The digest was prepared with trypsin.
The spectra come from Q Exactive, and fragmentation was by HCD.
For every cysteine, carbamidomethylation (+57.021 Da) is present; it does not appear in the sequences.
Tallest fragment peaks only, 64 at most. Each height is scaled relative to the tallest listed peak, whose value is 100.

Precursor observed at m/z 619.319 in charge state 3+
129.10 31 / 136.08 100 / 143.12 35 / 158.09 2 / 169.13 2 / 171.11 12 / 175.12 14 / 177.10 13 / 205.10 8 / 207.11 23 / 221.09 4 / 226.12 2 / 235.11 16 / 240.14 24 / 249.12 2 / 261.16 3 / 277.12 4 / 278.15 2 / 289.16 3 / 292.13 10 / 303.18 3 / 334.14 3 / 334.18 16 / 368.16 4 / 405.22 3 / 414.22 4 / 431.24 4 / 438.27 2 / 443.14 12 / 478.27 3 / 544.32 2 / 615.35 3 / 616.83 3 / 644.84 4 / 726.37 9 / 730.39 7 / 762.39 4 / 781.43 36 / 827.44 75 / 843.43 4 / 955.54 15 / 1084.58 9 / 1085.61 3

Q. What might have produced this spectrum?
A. GIYAYGFEKPS[Formyl]AIQQR
Confidence: 90%
Other contenders: none found

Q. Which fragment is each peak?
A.
imm. Y: 136.08
a2: 143.12
y1-17: 158.09
b2: 171.11
y1: 175.12
int GF-28: 177.10
int GF: 205.10
int YA-28: 207.11
int YG: 221.09
int YA: 235.11
int FE-28: 249.12
int FE: 277.12
int AYG: 292.13
y2: 303.18
int GFE: 334.14
b3: 334.18
int YGF: 368.16
b4: 405.22
y7(2+): 414.22
y3: 431.24
y8(2+): 478.27
y4: 544.32
y5: 615.35
y11(2+): 644.84
y12(2+): 726.37
y6: 730.39
y7: 827.44
y14(2+): 843.43
y8: 955.54
y9: 1084.58

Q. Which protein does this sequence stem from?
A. Eukaryotic initiation factor 4A-I (EIF4A1, P60842), residues 46 to 61; the same sequence is also encoded elsewhere (other genes: 2).

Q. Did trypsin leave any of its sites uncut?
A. Zero.

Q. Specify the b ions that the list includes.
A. b2, b3 and b4.

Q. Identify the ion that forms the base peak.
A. Assignment for m/z 136.08: imm. Y, i.e. the immonium ion of tyrosine.